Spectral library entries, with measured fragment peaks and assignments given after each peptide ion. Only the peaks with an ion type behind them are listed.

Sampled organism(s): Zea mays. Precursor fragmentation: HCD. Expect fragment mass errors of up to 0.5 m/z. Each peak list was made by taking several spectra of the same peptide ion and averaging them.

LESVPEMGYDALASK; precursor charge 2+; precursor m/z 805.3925
136.11 9 Y immonium
215.17 25 a2
234.19 6 y2
243.16 48 b2
305.25 7 y3
312.23 68 b3-H2O
330.24 34 b3
411.31 13 b4-H2O
418.36 5 y4
489.36 14 y5
591.51 27 y11++
604.42 8 y6
767.52 5 y7
824.48 15 y8
955.54 25 y9
956.58 8 y9 iso1
1084.67 8 y10
1163.63 5 y11-H2O
1181.64 100 y11
1182.62 50 y11 iso1
1367.74 7 y13
Reliability: confident, 99%